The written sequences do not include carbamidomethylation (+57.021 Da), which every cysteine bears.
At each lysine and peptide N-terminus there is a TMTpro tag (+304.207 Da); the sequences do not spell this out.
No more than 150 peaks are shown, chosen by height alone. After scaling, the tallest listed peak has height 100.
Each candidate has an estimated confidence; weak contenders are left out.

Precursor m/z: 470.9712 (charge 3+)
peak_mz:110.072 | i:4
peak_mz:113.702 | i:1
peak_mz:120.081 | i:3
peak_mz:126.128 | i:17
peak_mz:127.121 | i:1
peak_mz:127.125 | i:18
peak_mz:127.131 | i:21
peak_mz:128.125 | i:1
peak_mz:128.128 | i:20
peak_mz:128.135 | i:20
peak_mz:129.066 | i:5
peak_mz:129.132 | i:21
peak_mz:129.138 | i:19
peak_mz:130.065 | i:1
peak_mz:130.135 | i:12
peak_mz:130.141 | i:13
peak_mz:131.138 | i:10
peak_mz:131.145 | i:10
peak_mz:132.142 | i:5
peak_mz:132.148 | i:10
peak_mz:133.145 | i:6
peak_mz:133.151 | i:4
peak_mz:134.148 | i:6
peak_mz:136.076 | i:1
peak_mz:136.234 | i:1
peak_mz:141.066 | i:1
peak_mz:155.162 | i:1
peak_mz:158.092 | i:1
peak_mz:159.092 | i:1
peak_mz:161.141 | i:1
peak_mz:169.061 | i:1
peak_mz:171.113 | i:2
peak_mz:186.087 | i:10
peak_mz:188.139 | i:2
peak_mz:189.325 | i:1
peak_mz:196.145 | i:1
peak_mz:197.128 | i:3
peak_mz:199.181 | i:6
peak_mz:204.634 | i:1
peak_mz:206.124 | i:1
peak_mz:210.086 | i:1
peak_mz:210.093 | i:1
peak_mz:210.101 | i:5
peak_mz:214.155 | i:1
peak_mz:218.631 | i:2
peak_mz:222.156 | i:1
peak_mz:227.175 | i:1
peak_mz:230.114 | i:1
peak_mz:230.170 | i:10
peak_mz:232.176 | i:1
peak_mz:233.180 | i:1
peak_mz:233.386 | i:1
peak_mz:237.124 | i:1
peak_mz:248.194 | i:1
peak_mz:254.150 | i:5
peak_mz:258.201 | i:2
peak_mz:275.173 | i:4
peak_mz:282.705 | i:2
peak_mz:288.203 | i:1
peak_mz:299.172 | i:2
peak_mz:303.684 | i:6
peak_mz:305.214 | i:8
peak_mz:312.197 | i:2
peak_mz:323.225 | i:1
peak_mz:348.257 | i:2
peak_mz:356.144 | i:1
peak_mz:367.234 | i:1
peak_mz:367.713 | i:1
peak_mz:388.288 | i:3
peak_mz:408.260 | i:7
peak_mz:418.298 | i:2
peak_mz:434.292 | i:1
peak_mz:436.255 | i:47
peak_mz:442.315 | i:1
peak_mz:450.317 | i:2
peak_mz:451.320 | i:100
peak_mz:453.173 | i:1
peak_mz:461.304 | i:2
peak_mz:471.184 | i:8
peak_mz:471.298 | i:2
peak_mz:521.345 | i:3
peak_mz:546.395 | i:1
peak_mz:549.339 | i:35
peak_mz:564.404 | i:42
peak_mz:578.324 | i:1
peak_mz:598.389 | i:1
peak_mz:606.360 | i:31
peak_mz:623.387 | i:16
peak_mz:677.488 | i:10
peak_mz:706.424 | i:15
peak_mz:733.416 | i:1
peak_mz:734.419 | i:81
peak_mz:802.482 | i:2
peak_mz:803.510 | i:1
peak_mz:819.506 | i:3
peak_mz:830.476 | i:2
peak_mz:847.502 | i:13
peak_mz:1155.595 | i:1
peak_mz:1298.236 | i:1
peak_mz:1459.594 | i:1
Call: MLGQLIK
Est. probability: 99%
Modified residues: only the fixed ones | Calculated monoisotopic mass: 1409.8925 Da | Precursor mass error: -0.5 ppm | Explained intensity: 84% | Bond coverage: 6 of 6 | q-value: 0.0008 | Source protein: Laminin subunit alpha-2 (LAMA2, A0A9F5ICV6) | Taxon: Python bivittatus | Observed mass: 1409.892 Da | Order taken from the database: none
Peak identities: 451.320: y1, 564.404: y2, 282.705: y2^2, 677.488: y3, 436.255: b1, 549.339: b2, 606.360: b3, 734.419: b4, 847.502: b5, 434.292: y1-NH3, 546.395: y2-H2O, 830.476: b5-NH3, 408.260: a1, 521.345: a2, 706.424: a4, 819.506: a5, 158.092: GQ-CO internal, 171.113: LG internal, 186.087: GQ internal, 199.181: LI-CO internal, 227.175: LI internal, 299.172: LGQ internal, 305.214: whole tag, 126.128: reporter, 127.121: reporter, 127.125: reporter, 127.131: reporter, 128.125: reporter, 128.128: reporter, 128.135: reporter, 129.132: reporter, 129.138: reporter, 130.135: reporter, 130.141: reporter, 131.138: reporter, 131.145: reporter, 132.142: reporter, 132.148: reporter, 133.145: reporter, 133.151: reporter, 134.148: reporter

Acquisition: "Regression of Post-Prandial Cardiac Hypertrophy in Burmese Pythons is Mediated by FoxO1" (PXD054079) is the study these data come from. Species: Python bivittatus. Recorded for this sample: material: heart ventricle tissue; mixed: pooled feeding timepoints (TMT multiplex). Peptides were produced with trypsin as the protease. Data acquired on Q Exactive HF-X. Multiply charged fragments may be listed at their singly charged m/z, since the data were charge-deconvoluted.